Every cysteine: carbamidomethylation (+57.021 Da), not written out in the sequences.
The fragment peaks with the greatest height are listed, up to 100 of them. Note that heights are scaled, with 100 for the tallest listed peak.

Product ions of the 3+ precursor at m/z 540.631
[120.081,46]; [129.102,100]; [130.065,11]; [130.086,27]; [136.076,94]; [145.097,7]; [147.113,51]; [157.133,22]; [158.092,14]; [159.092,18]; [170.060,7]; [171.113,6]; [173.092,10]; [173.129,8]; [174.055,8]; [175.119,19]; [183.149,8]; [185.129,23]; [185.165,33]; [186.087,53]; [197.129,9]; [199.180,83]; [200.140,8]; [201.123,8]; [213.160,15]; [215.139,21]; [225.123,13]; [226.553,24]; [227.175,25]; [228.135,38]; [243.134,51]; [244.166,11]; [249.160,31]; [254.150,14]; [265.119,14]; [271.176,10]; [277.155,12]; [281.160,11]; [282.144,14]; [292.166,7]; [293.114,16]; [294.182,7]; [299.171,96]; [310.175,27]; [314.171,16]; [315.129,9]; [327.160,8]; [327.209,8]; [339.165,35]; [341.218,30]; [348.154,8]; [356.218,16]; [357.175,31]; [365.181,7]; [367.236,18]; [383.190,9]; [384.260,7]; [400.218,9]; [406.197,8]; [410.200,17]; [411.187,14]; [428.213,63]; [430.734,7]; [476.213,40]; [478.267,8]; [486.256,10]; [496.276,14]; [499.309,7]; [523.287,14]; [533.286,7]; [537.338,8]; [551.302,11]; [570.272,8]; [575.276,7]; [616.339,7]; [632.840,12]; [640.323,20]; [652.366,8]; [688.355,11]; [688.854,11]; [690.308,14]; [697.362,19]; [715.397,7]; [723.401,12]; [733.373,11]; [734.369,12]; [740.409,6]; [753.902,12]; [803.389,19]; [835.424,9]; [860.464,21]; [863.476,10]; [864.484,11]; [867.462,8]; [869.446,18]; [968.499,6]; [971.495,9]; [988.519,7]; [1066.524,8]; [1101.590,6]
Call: LLEYLQHADKVYK
Reliability: 99%
Modified residues: none
Formula: C76H118N18O21
Calculated monoisotopic mass: 1618.8719 Da
Explained intensity: 33%
Bonds covered: 11 of 12
Taxon: Fervidobacterium pennivorans
Observed mass: 1618.871 Da
Residues whose order the peaks leave open: K10-V11
Peak annotations: 129.102 [y1-H2O]; 136.076 [Y immonium]; 199.180 [a2]; 147.113 [y1]; 130.086 [y1-NH3]; 310.175 [y2]; 227.175 [b2]; 860.464 [y7]; 697.362 [y11 2+]; 356.218 [b3]; 632.840 [y10 2+]; 753.902 [y12 2+]; 723.401 [y6]; 688.854 [y11-NH3 2+]; 551.302 [y9 2+]; 688.355 [y11-H2O 2+]; 486.256 [y8-NH3 2+]; 971.495 [y8-NH3]; 406.197 [internal LEY]; 537.338 [y4]; 652.366 [y5]; 1066.524 [b9-NH3]; 430.734 [y7 2+]; 292.166 [y2-H2O]; 988.519 [y8]; 1101.590 [y9]

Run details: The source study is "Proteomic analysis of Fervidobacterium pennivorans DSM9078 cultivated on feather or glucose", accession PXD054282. Taxon: Fervidobacterium pennivorans DSM 9078. Recorded for this sample: strain: DSM 9078; genome: CP003260. The digest was prepared with trypsin. Instrument | Orbitrap Exploris 480.